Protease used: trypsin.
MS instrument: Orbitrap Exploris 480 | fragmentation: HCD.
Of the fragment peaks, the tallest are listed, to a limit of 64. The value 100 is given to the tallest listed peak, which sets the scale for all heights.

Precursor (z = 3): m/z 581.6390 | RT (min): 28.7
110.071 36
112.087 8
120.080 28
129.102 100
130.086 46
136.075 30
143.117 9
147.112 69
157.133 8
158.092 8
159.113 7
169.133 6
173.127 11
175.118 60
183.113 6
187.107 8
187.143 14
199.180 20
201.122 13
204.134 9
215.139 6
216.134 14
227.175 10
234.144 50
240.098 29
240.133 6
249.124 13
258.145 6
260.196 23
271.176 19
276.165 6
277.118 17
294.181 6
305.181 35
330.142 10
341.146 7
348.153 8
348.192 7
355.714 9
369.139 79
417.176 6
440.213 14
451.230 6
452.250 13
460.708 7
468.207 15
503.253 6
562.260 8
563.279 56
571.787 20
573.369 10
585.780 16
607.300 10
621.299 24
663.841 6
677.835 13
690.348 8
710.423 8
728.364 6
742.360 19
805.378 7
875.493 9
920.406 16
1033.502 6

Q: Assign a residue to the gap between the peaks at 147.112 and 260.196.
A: The match is leucine or isoleucine (L/I): gap 113.084, residue mass 113.084.

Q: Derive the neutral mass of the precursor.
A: The expression (m/z − 1.00728) × 3 evaluates to 1741.895 Da.

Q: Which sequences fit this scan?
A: RFEEKDDLHALEIK (very high, 99%)

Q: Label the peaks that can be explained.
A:
110.071 imm. H
112.087 imm. R-17
120.080 imm. F
129.102 y1-18
130.086 y1-17
147.112 y1
260.196 y2
355.714 y6(2+)
451.230 int(HALE)
460.708 b7(2+)
562.260 b4
573.369 y5
585.780 b9(2+)
621.299 b10(2+)
677.835 b11(2+)
690.348 b5
710.423 y6
742.360 b12(2+)
805.378 b6
920.406 b7
1033.502 b8

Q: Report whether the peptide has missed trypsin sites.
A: The count is 2, after R1 and K5.

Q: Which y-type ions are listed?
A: y1, y2, y5 and y6.

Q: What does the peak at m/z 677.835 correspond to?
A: Identity of m/z 677.835: b11(2+) - the first 11 residues (RFEEKDDLHAL), charge 2+.

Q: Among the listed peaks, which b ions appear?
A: b4, b5, b6, b7, b8, b9, b10, b11 and b12.